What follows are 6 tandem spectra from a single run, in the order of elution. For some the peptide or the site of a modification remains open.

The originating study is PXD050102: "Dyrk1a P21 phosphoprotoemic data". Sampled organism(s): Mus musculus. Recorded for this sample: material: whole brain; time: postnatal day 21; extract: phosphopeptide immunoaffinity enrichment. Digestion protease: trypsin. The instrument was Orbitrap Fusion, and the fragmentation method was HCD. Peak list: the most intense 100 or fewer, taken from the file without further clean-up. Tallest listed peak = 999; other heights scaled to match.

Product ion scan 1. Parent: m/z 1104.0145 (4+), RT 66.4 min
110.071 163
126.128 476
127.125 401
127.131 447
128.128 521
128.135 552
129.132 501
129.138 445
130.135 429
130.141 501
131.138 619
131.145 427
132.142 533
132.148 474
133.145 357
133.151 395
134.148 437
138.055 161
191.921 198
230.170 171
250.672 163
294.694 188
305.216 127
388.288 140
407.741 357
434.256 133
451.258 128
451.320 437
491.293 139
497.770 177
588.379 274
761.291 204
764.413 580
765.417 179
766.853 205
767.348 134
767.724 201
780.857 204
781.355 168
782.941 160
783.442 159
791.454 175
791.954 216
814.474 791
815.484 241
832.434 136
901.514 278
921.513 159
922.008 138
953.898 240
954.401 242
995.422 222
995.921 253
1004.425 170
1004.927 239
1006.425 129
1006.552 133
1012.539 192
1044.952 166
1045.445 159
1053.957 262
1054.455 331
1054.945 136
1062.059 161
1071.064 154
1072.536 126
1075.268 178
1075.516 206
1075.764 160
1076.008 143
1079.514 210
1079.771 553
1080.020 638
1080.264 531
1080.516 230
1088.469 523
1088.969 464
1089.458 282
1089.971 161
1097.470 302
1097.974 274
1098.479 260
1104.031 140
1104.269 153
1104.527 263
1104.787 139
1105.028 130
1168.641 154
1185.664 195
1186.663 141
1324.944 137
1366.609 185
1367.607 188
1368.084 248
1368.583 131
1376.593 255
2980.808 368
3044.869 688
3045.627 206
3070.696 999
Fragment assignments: 451.320 is y1 +K[TMTpro]; 588.379 is y2 +H; 294.694 is y2^2; 814.474 is y4 +PE; 407.741 is y4^2; 901.514 is y5 +S; 451.258 is y5^2; 1185.664 is y8 +GVQ; 791.454 is y12^2; 434.256 is b1 +[TMTpro]-E; 764.413 is b4 +TTQ; 1366.609 is b9; 780.857 is b11^2 +GH; 953.898 is b14^2 +GC[Carbamidomethyl]E; 1004.425 is b15^2 +T; 1053.957 is b16^2 +V; 1097.470 is b17^2 +S; 1012.539 is y6-NH3; 1168.641 is y8-NH3; 782.941 is y12-NH3^2; 995.422 is b15-H2O^2; 1044.952 is b16-H2O^2; 1088.469 is b17-H2O^2; 1079.514 is parent-H3PO4^4; 110.071 is immonium H; 305.216 is whole tag; 126.128 is tag reporter; 127.125 is tag reporter; 127.131 is tag reporter; 128.128 is tag reporter; 128.135 is tag reporter; 129.132 is tag reporter; 129.138 is tag reporter; 130.135 is tag reporter; 130.141 is tag reporter; 131.138 is tag reporter; 131.145 is tag reporter; 132.142 is tag reporter; 132.148 is tag reporter; 133.145 is tag reporter; 133.151 is tag reporter; 134.148 is tag reporter; 765.417 is b4 isotope; 781.355 is b11^2 isotope; 783.442 is y12-NH3^2 isotope; 791.954 is y12^2 isotope; 815.484 is y4 isotope; 954.401 is b14^2 isotope; 995.921 is b15-H2O^2 isotope; 1004.927 is b15^2 isotope; 1045.445 is b16-H2O^2 isotope; 1054.455 is b16^2 isotope; 1079.771 is parent-H3PO4^4 isotope; 1080.020 is parent-H3PO4^4 2nd isotope; 1080.264 is parent-H3PO4^4 3rd isotope; 1088.969 is b17-H2O^2 isotope; 1097.974 is b17^2 isotope; 1098.479 is b17^2 2nd isotope; 1186.663 is y8 isotope; 1367.607 is b9 isotope
Potential peptides: {"[TMTpro]-ETTQPETC[Carbamidomethyl]DGHGC[Carbamidomethyl]ETVSPS[Phospho]N[Deamidated]SATPVSLGVQSPEHK[TMTpro]": "toss-up", "[TMTpro]-ETTQPETC[Carbamidomethyl]DGHGC[Carbamidomethyl]ETVS[Phospho]PSNSATPVSLGVQSPEHK[TMTpro] selected as M+1": "long shot", "[TMTpro]-ETTQPETC[Carbamidomethyl]DGHGC[Carbamidomethyl]ETVSPSNSAT[Phospho]PVSLGVQSPEHK[TMTpro] selected as M+1": "long shot"}
Measured neutral mass: 4412.029 Da

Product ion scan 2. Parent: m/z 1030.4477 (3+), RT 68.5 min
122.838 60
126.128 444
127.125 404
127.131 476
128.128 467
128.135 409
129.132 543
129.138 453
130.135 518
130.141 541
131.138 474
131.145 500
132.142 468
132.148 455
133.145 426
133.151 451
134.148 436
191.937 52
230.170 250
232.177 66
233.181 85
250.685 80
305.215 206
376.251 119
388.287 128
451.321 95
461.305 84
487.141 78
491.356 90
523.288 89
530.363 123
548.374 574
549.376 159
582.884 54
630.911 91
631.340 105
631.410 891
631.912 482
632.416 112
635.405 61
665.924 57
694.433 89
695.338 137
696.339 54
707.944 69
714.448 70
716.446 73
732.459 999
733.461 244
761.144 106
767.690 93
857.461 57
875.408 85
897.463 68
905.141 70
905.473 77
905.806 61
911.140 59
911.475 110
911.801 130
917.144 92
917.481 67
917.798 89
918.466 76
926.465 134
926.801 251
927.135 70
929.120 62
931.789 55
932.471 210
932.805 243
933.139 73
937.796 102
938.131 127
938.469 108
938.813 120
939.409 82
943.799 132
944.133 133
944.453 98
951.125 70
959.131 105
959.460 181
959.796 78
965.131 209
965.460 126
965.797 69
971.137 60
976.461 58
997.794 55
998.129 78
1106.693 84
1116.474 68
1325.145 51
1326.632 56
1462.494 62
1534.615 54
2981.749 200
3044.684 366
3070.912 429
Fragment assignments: 451.321 is y1 +K[TMTpro]; 548.374 is y2 +P; 635.405 is y3 +S; 732.459 is y4 +P; 582.884 is y5^2 +K[TMTpro]; 631.410 is y6^2 +P; 376.251 is b1 +[TMTpro]-A; 523.288 is b2 +M[Oxidation]; 695.338 is b4 +GD; 939.409 is b6 +ED; 530.363 is y2-H2O; 714.448 is y4-H2O; 665.924 is y7-H3PO4^2; 716.446 is y8-H3PO4^2; 857.461 is y10-H3PO4^2; 631.340 is b4-CH4SO; 875.408 is b6-CH4SO; 1462.494 is b11-H3PO4; 997.794 is parent-H3PO4^3; 305.215 is whole tag; 126.128 is tag reporter; 127.125 is tag reporter; 127.131 is tag reporter; 128.128 is tag reporter; 128.135 is tag reporter; 129.132 is tag reporter; 129.138 is tag reporter; 130.135 is tag reporter; 130.141 is tag reporter; 131.138 is tag reporter; 131.145 is tag reporter; 132.142 is tag reporter; 132.148 is tag reporter; 133.145 is tag reporter; 133.151 is tag reporter; 134.148 is tag reporter; 549.376 is y2 isotope; 631.912 is y6^2 isotope; 632.416 is y6^2 2nd isotope; 696.339 is b4 isotope; 733.461 is y4 isotope; 998.129 is parent-H3PO4^3 isotope
Potential peptides: {"[TMTpro]-AM[Oxidation]GDEDS[Phospho]GDS[Phospho]DTS[Phospho]PK[TMTpro]PSPK[TMTpro]": "near certain"}
PTMs: a TMTpro tag on the N-terminus, oxidation on M2, phosphorylation on S7, phosphorylation on S10, phosphorylation on S13, a TMTpro tag on K15 and a TMTpro tag on K19
Chemical formula: C100[13C]21H199N24[15N]6O54P3S
Calculated mass: 3088.3208 Da
Measured neutral mass: 3088.321 Da

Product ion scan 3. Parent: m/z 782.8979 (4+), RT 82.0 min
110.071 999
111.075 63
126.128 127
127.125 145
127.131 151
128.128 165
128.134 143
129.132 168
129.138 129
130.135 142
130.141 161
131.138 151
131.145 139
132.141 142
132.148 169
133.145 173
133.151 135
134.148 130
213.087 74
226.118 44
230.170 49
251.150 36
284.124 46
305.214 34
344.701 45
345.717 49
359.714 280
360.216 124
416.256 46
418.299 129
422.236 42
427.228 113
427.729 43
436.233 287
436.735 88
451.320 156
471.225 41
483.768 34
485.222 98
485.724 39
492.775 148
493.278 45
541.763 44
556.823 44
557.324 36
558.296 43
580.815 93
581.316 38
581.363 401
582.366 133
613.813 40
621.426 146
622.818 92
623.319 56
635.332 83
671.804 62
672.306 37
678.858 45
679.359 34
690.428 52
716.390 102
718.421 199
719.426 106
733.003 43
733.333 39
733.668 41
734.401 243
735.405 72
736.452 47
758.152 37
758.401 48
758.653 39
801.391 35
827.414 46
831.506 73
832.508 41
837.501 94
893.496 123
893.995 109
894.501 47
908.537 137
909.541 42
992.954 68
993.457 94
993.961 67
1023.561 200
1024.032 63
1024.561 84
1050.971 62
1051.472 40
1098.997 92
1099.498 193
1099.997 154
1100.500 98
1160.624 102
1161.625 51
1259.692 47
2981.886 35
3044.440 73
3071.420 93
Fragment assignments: 451.320 is y1 +K[TMTpro]; 621.426 is y3 +GI; 736.452 is y4 +D; 837.501 is y5 +T; 908.537 is y6 +A; 1023.561 is y7 +N[Deamidated]; 1160.624 is y8 +H; 580.815 is y8^2; 1259.692 is y9 +V; 485.222 is b6^2; 541.763 is b7^2 +L; 671.804 is b9^2 +ME; 635.332 is b4-H3PO4; 734.401 is b5-H3PO4; 436.233 is b6-H3PO4^2; 492.775 is b7-H3PO4^2; 558.296 is b8-H3PO4^2; 622.818 is b9-H3PO4^2; 758.152 is parent-H3PO4^4; 226.118 is PQ internal; 251.150 is HL internal; 471.225 is LMEP internal; 110.071 is immonium H; 305.214 is whole tag; 126.128 is tag reporter; 127.125 is tag reporter; 127.131 is tag reporter; 128.128 is tag reporter; 128.134 is tag reporter; 129.132 is tag reporter; 129.138 is tag reporter; 130.135 is tag reporter; 130.141 is tag reporter; 131.138 is tag reporter; 131.145 is tag reporter; 132.141 is tag reporter; 132.148 is tag reporter; 133.145 is tag reporter; 133.151 is tag reporter; 134.148 is tag reporter; 111.075 is immonium H isotope; 436.735 is b6-H3PO4^2 isotope; 485.724 is b6^2 isotope; 493.278 is b7-H3PO4^2 isotope; 581.316 is y8^2 isotope; 623.319 is b9-H3PO4^2 isotope; 672.306 is b9^2 isotope; 735.405 is b5-H3PO4 isotope; 758.401 is parent-H3PO4^4 isotope; 758.653 is parent-H3PO4^4 2nd isotope; 909.541 is y6 isotope; 1024.561 is y7 isotope; 1161.625 is y8 isotope
Potential peptides: {"[TMTpro]-SSSS[Phospho]VHLMEPQTTVVHN[Deamidated]ATDGIK[TMTpro] selected as M+1": "very likely"}
PTMs: a TMTpro tag on the N-terminus, phosphorylation on S4, deamidation on N17 and a TMTpro tag on K23
Chemical formula: C118[13C]14H218N31[15N]4O47PS
Calculated mass: 3126.5554 Da
Measured neutral mass: 3127.562 Da (M+1 peak)

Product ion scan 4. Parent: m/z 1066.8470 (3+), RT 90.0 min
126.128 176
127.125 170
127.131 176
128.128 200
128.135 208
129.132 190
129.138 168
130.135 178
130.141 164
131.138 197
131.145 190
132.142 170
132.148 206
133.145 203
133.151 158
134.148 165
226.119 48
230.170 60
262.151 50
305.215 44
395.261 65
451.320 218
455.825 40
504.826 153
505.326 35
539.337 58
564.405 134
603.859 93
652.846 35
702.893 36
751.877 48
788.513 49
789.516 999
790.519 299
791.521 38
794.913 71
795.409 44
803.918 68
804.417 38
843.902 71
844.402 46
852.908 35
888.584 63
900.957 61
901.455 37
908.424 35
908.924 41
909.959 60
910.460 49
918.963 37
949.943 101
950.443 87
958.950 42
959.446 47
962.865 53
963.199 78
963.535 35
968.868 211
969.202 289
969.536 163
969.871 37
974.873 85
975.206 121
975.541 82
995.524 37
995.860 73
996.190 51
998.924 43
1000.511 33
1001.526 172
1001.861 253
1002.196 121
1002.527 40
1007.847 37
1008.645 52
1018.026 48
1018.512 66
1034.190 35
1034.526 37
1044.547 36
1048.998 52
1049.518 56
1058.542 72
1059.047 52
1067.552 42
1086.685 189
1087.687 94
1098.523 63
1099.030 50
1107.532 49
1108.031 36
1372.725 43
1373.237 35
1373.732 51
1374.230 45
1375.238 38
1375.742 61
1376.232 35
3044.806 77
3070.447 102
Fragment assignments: 451.320 is y1 +K[TMTpro]; 564.405 is y2 +L; 789.516 is y4 +PQ; 395.261 is y4^2; 888.584 is y5 +V; 1086.685 is y7 +PT; 1008.645 is b3 +[TMTpro]-K[TMTpro]RD; 504.826 is b3^2; 652.846 is b5^2 +S[Phospho]E; 539.337 is b4-H3PO4^2; 603.859 is b5-H3PO4^2; 751.877 is b7-H3PO4^2; 1034.190 is parent-H3PO4^3; 226.119 is PQ internal; 305.215 is whole tag; 126.128 is tag reporter; 127.125 is tag reporter; 127.131 is tag reporter; 128.128 is tag reporter; 128.135 is tag reporter; 129.132 is tag reporter; 129.138 is tag reporter; 130.135 is tag reporter; 130.141 is tag reporter; 131.138 is tag reporter; 131.145 is tag reporter; 132.142 is tag reporter; 132.148 is tag reporter; 133.145 is tag reporter; 133.151 is tag reporter; 134.148 is tag reporter; 505.326 is b3^2 isotope; 790.519 is y4 isotope; 791.521 is y4 2nd isotope; 1034.526 is parent-H3PO4^3 isotope; 1087.687 is y7 isotope
Potential peptides: {"[TMTpro]-K[TMTpro]RDS[Phospho]ES[Phospho]ES[Phospho]DETPTVPQLK[TMTpro]": "very likely"}
PTMs: a TMTpro tag on the N-terminus, a TMTpro tag on K1, phosphorylation on S4, phosphorylation on S6, phosphorylation on S8 and a TMTpro tag on K18
Chemical formula: C108[13C]21H218N27[15N]6O53P3
Calculated mass: 3197.5117 Da
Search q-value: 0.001
Measured neutral mass: 3197.519 Da

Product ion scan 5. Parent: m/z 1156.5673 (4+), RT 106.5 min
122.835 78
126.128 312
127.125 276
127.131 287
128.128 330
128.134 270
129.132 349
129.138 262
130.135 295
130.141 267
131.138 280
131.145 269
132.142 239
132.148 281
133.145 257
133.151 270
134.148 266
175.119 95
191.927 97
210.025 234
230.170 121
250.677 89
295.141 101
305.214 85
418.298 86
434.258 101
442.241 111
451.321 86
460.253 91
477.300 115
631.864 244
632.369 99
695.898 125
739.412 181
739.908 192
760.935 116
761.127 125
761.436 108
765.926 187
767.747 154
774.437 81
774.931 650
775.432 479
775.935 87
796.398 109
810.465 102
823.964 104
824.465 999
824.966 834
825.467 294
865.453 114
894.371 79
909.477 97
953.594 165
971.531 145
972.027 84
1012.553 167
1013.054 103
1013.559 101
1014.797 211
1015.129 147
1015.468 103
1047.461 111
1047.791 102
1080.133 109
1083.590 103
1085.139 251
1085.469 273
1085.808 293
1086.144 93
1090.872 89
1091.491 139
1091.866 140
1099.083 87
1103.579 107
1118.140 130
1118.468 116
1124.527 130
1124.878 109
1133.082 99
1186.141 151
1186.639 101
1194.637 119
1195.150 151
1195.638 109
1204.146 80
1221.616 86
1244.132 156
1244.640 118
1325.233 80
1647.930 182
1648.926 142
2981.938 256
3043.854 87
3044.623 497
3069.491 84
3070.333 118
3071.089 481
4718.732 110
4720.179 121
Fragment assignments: 175.119 is y1 +R; 894.371 is y7; 434.258 is b1 +[TMTpro]-E; 953.594 is b3 +K[TMTpro]S; 477.300 is b3^2; 631.864 is b6^2 +PPD; 695.898 is b7^2 +Q; 739.412 is b8^2 +S; 774.931 is b9^2 +A; 1647.930 is b10 +V; 824.465 is b10^2; 442.241 is y4-H3PO4; 796.398 is y7-H3PO4; 909.477 is y8-H3PO4; 1012.553 is y15-H3PO4^2; 765.926 is b9-H2O^2; 971.531 is b13-H3PO4^2; 305.214 is whole tag; 126.128 is tag reporter; 127.125 is tag reporter; 127.131 is tag reporter; 128.128 is tag reporter; 128.134 is tag reporter; 129.132 is tag reporter; 129.138 is tag reporter; 130.135 is tag reporter; 130.141 is tag reporter; 131.138 is tag reporter; 131.145 is tag reporter; 132.142 is tag reporter; 132.148 is tag reporter; 133.145 is tag reporter; 133.151 is tag reporter; 134.148 is tag reporter; 632.369 is b6^2 isotope; 739.908 is b8^2 isotope; 775.432 is b9^2 isotope; 775.935 is b9^2 2nd isotope; 824.966 is b10^2 isotope; 825.467 is b10^2 2nd isotope; 972.027 is b13-H3PO4^2 isotope; 1013.054 is y15-H3PO4^2 isotope; 1013.559 is y15-H3PO4^2 2nd isotope; 1648.926 is b10 isotope
Potential peptides: {"[TMTpro]-EK[TMTpro]SPPDQSAVPNT[Phospho]PPST[Phospho]PVK[TMTpro]LEEDLPQEPT[Phospho]SR": "long shot", "[TMTpro]-EK[TMTpro]SPPDQSAVPNT[Phospho]PPST[Phospho]PVK[TMTpro]LEEDLPQEPTS[Phospho]R": "long shot", "[TMTpro]-EK[TMTpro]SPPDQSAVPNT[Phospho]PPS[Phospho]T[Phospho]PVK[TMTpro]LEEDLPQEPTSR": "long shot", "[TMTpro]-EK[TMTpro]SPPDQSAVPNT[Phospho]PPS[Phospho]TPVK[TMTpro]LEEDLPQEPT[Phospho]SR": "long shot"}
These differ only in where the modification sits.
Measured neutral mass: 4622.240 Da

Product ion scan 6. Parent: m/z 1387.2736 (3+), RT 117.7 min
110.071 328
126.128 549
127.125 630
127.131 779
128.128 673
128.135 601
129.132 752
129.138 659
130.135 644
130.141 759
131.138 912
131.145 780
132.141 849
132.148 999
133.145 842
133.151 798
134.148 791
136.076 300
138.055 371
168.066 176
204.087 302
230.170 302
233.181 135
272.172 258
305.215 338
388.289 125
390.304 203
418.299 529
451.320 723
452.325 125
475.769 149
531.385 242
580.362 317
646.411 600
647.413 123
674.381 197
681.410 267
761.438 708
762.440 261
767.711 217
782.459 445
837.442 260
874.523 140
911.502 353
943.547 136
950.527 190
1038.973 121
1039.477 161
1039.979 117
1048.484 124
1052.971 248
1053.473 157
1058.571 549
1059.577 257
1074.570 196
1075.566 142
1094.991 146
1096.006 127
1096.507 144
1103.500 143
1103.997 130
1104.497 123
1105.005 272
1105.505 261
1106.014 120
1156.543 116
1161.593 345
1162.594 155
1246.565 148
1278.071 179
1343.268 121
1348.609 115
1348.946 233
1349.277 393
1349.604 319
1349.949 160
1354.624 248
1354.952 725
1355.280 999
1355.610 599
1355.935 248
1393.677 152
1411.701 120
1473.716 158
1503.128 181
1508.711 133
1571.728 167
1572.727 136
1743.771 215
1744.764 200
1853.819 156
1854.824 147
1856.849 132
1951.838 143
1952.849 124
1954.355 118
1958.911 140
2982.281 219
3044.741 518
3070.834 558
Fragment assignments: 451.320 is y1 +K[TMTpro]; 580.362 is y2 +E; 681.410 is y3 +T; 782.459 is y4 +T; 911.502 is y5 +E; 1074.570 is y6 +Y; 1161.593 is y7 +S; 1411.701 is y9 +SY; 1571.728 is y10 +C[Carbamidomethyl]; 1743.771 is y12 +GD; 1856.849 is y13 +L; 1105.005 is y17^2; 418.299 is b1 +[TMTpro]-L; 531.385 is b2 +L; 646.411 is b3 +D; 761.438 is b4 +D; 874.523 is b5 +I; 1156.543 is b7 +S[Phospho]N[Deamidated]; 1038.973 is y15-H2O^2; 943.547 is b6-H3PO4; 1058.571 is b7-H3PO4; 1393.677 is b10-H3PO4; 1508.711 is b11-H3PO4; 1853.819 is b14-H3PO4; 1052.971 is b17-H3PO4^2; 1103.500 is b18-H3PO4^2; 390.304 is a1; 1354.624 is parent-H3PO4^3; 110.071 is immonium H; 136.076 is immonium Y; 305.215 is whole tag; 126.128 is tag reporter; 127.125 is tag reporter; 127.131 is tag reporter; 128.128 is tag reporter; 128.135 is tag reporter; 129.132 is tag reporter; 129.138 is tag reporter; 130.135 is tag reporter; 130.141 is tag reporter; 131.138 is tag reporter; 131.145 is tag reporter; 132.141 is tag reporter; 132.148 is tag reporter; 133.145 is tag reporter; 133.151 is tag reporter; 134.148 is tag reporter; 452.325 is y1 isotope; 647.413 is b3 isotope; 762.440 is b4 isotope; 1039.477 is y15-H2O^2 isotope; 1039.979 is y15-H2O^2 2nd isotope; 1053.473 is b17-H3PO4^2 isotope; 1059.577 is b7-H3PO4 isotope; 1075.566 is y6 isotope; 1103.997 is b18-H3PO4^2 isotope; 1104.497 is b18-H3PO4^2 2nd isotope; 1105.505 is y17^2 isotope; 1106.014 is y17^2 2nd isotope; 1162.594 is y7 isotope; 1354.952 is parent-H3PO4^3 isotope; 1355.280 is parent-H3PO4^3 2nd isotope; 1355.610 is parent-H3PO4^3 3rd isotope; 1572.727 is y10 isotope; 1744.764 is y12 isotope; 1854.824 is b14-H3PO4 isotope
Potential peptides: {"[TMTpro]-LLDDIS[Phospho]N[Deamidated]GYDDTEDGGHTLGDC[Carbamidomethyl]SYSYETTEK[TMTpro]": "very likely"}
PTMs: a TMTpro tag on the N-terminus, phosphorylation on S6, deamidation on N7, carbamidomethylation on C22 and a TMTpro tag on K31
Chemical formula: C160[13C]14H262N37[15N]4O72PS
Calculated mass: 4158.7910 Da
Measured neutral mass: 4158.799 Da